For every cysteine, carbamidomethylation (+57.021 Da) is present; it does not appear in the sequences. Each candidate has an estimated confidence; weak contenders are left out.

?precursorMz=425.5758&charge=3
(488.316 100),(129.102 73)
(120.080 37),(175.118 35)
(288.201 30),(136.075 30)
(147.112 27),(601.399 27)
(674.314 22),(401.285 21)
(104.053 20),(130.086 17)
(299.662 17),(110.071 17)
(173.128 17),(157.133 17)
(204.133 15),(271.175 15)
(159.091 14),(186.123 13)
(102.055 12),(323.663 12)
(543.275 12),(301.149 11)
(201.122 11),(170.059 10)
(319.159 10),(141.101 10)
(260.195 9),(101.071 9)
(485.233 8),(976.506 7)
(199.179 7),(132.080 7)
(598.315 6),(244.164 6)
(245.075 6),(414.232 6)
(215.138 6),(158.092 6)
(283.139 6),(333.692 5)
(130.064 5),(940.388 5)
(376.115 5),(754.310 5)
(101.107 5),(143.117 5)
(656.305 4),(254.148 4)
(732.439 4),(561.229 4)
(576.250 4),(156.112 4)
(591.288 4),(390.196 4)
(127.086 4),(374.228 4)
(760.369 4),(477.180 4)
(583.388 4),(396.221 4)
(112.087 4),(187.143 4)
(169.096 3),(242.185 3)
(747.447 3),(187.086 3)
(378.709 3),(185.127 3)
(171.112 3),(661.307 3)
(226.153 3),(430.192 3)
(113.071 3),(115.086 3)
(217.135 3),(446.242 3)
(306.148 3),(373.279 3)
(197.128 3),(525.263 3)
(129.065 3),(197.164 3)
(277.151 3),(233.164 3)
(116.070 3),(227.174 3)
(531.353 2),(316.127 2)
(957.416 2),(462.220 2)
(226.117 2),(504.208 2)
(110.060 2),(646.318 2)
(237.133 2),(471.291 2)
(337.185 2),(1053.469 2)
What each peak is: 175.118 y1, 288.201 y2, 401.285 y3, 488.316 y4, 601.399 y5, 732.439 y6, 976.506 y8, 171.112 b2, 414.232 b4, 543.275 b5, 674.314 b6, 158.092 y1-NH3, 271.175 y2-NH3, 471.291 y4-NH3, 583.388 y5-H2O, 141.101 b3-H2O++, 396.221 b4-H2O, 525.263 b5-H2O, 656.305 b6-H2O, 143.117 a2, 646.318 a6, 301.149 int. GKD, 376.115 int. DEM, 430.192 int. GKDE, 504.208 int. KDEM, 101.107 immonium K, 102.055 immonium E, 104.053 immonium M, 112.087 immonium R-NH3
Match: LGKDEMLSIIR
How sure: 0.99
Formula: C55H99N15O17S
Precursor mass error: -0.7 ppm
Intensity explained: 41%
Backbone bonds with an ion: 9 of 10
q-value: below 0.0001
Source protein: SNF2 related chromatin remodeling ATPase 5 (SMARCA1, A0A671UXN3)
Protein positions: 627-637
Order not fixed by the main ion series: L1-G2

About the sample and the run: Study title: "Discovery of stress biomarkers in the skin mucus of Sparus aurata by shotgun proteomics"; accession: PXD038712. Sample organism: Sparus aurata. Experimental condition: material: skin mucus; treatment: hypoxia. The protease used was trypsin. For these measurements the instrument was Q Exactive.